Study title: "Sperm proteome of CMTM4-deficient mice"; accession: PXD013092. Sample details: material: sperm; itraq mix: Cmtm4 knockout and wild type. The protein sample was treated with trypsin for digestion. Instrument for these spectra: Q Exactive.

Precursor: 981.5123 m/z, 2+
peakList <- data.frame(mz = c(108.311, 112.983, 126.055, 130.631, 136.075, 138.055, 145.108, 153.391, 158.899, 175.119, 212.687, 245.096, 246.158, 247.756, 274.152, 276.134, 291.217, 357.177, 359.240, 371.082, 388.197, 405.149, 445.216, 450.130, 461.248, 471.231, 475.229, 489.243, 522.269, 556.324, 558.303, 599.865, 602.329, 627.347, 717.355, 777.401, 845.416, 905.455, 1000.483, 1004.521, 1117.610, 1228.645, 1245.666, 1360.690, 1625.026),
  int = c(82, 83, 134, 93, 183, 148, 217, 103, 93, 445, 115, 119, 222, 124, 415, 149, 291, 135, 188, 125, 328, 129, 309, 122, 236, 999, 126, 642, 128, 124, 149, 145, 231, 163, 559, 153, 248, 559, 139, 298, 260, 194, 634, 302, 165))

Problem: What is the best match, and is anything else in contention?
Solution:
- (itraq4)-ENTLN(deam)QLVGAAFGAAGQR (prob. 0.99)

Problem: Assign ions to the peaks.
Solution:
ion	m/z
cleaved tag	145.11
y1	175.12
a1	246.16
b1	274.15
int AFG	276.13
int LN(deam)Q	357.18
b2	388.20
a3	461.25
b3-H2O	471.23
b3	489.24
b4	602.33
b5	717.36
y8	777.40
b6	845.42
y10	905.46
y11	1004.52
y12	1117.61
y13-NH3	1228.65
y13	1245.67
y14	1360.69

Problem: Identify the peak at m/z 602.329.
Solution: m/z 602.329 is identified as b4, representing the first 4 residues (ENTL), charge 1+.

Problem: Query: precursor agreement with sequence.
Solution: The calculated value is m/z 981.5117, and the resulting error is +0.6 ppm.

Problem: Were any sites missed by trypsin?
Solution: It has none.